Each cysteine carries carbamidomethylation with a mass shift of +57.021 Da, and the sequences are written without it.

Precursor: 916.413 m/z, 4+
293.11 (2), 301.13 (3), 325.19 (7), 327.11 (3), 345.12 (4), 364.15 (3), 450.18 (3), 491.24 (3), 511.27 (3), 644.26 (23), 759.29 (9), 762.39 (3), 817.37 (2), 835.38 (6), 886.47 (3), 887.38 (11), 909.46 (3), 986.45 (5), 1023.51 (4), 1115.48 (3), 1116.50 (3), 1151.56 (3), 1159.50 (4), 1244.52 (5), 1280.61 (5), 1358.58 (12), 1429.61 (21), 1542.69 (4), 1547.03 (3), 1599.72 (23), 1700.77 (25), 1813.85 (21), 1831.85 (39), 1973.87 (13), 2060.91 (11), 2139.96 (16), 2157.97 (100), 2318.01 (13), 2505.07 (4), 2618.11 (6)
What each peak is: y3 at 450.18 | y5 at 644.26 | y6 at 759.29 | y7 at 887.38 | y8 at 986.45 | y9 at 1115.48 | y10 at 1244.52 | y11 at 1358.58 | y12 at 1429.61 | y13 at 1542.69 | y14 at 1599.72 | y15 at 1700.77 | y16 at 1813.85 | y17 at 1973.87 | y18 at 2060.91 | y19 at 2157.97 | y20 at 2318.01 | y20++ at 1159.50 | y22 at 2618.11 | b8 at 835.38 | y19-H2O at 2139.96 | b8-H2O at 817.37 | internal YE at 293.11 | internal NW at 301.13 | internal PIN at 325.19 | internal CPS-H2O at 327.11 | internal CPS at 345.12 | internal AYE at 364.15 | internal PINW at 511.27
Top candidate: GLAYEAETPINWCPSCLTGLANEEVKDGHCDR 0.99
Modifications: only the fixed ones
Calculated monoisotopic mass: 3661.6236 Da
Bond coverage: 19 of 31
Protein match: Leucine--tRNA ligase (leuS, A0AAE6M7K1)
Residues: 157-188
Measured neutral mass: 3661.623 Da

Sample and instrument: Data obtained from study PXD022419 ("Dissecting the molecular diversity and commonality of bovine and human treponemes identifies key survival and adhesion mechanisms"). Experimental condition: organism: Treponema phagedenis; material: cell pellet. Proteins were cut into peptides with trypsin. The data come from Q Exactive.